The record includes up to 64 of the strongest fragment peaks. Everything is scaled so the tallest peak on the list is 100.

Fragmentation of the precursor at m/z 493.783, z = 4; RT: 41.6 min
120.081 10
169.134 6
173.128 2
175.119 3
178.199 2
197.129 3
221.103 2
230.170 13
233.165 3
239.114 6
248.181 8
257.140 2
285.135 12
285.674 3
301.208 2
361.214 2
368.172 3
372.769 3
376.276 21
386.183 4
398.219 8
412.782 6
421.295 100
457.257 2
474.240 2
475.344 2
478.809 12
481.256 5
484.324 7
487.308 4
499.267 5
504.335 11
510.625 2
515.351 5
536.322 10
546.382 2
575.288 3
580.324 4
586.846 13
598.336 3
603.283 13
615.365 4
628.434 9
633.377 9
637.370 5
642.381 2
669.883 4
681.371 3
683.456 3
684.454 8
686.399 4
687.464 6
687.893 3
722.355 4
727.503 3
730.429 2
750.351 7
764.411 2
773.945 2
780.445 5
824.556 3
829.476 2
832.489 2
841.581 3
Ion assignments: 376.28 is y1 +K[TMT6plex], 372.77 is y4++ +VIR, 841.58 is y5 +P, 421.30 is y5++, 478.81 is y6++ +D, 536.32 is y7++ +D, 586.85 is y8++ +T, 637.37 is y9++ +T, 687.89 is y10++ +T, 398.22 is b3 +IFH, 499.27 is b4 +T, 598.34 is b5 +V, 515.35 is y2-NH3, 628.43 is y3-NH3, 727.50 is y4-NH3, 824.56 is y5-NH3, 412.78 is y5-NH3++, 481.26 is b4-H2O, 580.32 is b5-H2O, 681.37 is b6-H2O, 233.17 is a2, 169.13 is internal PV-CO, 197.13 is internal PV, 221.10 is internal HT-H2O, 239.11 is internal HT, 257.14 is internal FH-CO, 285.14 is internal FH, 368.17 is internal FHT-H2O, 386.18 is internal FHT, 120.08 is immonium F, 230.17 is tag ion
Putative peptide: IFHTVTTTDDPVIRK[TMT6plex]
ID confidence: very strong, 99%
Formula: C86[13C]4H147N22[15N]O26 | Matched intensity: 67% | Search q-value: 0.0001 | Protein: Eukaryotic translation initiation factor 3 subunit D (Eif3d, O70194) | Location: 223-237 | Stretches of unproven order: I1-H3, V12-R14

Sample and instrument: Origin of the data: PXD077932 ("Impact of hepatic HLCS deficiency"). Organism of origin: Mus musculus. Experimental condition: run type: fraction series; material: liver; genotype: Hlcs floxed; time: 24 h fasted; tmt mix: eGFP-injected control and iCre-injected Hlcs liver knockout; fraction: 4. Proteins were cut into peptides with trypsin. Fragment spectra were generated by HCD and measured on Orbitrap Fusion Lumos.